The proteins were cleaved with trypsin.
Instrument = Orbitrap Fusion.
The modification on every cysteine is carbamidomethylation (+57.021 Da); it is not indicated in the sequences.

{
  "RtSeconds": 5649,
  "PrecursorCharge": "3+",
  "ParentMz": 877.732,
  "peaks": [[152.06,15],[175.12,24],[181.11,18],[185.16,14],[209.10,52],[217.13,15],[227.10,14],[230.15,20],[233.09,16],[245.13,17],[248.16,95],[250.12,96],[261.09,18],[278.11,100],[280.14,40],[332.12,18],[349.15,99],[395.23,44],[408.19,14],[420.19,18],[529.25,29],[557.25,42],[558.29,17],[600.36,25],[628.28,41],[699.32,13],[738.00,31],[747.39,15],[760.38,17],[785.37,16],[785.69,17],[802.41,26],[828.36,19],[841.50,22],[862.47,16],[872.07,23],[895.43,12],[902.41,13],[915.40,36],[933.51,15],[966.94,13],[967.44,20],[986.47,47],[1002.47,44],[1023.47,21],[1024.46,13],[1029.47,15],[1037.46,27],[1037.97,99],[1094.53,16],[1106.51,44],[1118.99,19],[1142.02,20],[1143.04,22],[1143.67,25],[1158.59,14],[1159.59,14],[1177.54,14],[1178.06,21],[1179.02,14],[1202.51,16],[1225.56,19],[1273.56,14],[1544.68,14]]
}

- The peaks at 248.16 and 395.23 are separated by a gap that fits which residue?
  For a gap of 147.07, the match is phenylalanine (F), with residue mass 147.07.

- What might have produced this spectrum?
  NYAAHAAEMGNEVDREAPFYFTK
Estimated confidence: 99%
Other candidates: none found

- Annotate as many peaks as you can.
  181.11	internal AH-CO
209.10	internal AH
217.13	internal PF-CO
230.15	y2-H2O
245.13	internal PF
248.16	y2
250.12	a2
261.09	b2-NH3
278.11	b2
280.14	internal AAH
332.12	b3-NH3
349.15	b3
395.23	y3
408.19	internal PFY
420.19	b4
529.25	a5
557.25	b5
558.29	y4
628.28	b6
699.32	b7
785.37	y21^3+
802.41	y6
828.36	b8
872.07	p-NH3^3+
902.41	y15^2+
915.40	b17^2+
966.94	y16^2+
967.44	y16^2+ iso1
1002.47	y17^2+
1029.47	y18-NH3^2+
1037.46	b19^2+
1037.97	y18^2+
1106.51	y19^2+
1118.99	b20^2+
1142.02	y20^2+
1158.59	y9
1159.59	y9 iso1
1177.54	y21^2+